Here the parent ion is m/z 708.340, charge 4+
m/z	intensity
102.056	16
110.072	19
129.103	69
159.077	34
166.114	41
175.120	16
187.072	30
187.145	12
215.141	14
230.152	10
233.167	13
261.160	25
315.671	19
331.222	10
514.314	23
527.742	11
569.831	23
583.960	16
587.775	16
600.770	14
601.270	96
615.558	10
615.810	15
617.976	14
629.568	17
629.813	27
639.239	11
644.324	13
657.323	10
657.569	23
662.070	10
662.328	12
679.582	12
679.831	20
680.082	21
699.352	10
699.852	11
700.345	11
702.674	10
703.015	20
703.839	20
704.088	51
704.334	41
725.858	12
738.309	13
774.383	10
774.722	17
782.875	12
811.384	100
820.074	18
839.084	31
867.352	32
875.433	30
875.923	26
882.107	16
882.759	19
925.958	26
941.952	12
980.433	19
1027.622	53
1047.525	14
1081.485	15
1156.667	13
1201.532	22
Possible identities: {"DAEGHEVELTKGNYLHFMESPDRR": 0.99}
PTMs: none
Calculated monoisotopic mass: 2829.3140 Da
Share of listed intensity explained: 54%
From protein: Oligopeptidase F (DEACI_1797, A0A8S0WN92)
Residues: 189-212
Organism: Acididesulfobacillus acetoxydans
Neutral mass: 2829.331 Da
Matched peaks: 102.056 (imm. E) | 110.072 (imm. H) | 159.077 (a2) | 166.114 (y2++) | 175.120 (y1) | 187.072 (b2) | 187.145 (internal LT-CO) | 215.141 (internal LT) | 230.152 (internal TK) | 315.671 (y5++) | 331.222 (y2) | 583.960 (y14+++) | 587.775 (y9++) | 639.239 (b6) | 644.324 (y10++) | 679.582 (y23++++) | 679.831 (y23++++ 13C) | 680.082 (y23++++ 13C2) | 703.839 (parent-H2O++++) | 704.088 (parent-NH3++++) | 704.334 (parent-NH3++++ 13C) | 725.858 (y11++) | 738.309 (b7) | 774.383 (y19+++) | 774.722 (y19+++ 13C) | 782.875 (y12++) | 811.384 (y13++) | 820.074 (y20+++) | 839.084 (y21+++) | 867.352 (b8) | 875.433 (y14++) | 925.958 (y15++) | 980.433 (b9) | 1081.485 (b10)

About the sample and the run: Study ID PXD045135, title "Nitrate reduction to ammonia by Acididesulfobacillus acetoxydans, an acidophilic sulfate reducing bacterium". The analysed material came from Acididesulfobacillus acetoxydans. Enzyme used for proteolysis: trypsin. The peptide ions were fragmented by HCD; the mass spectrometer was Orbitrap Exploris 480.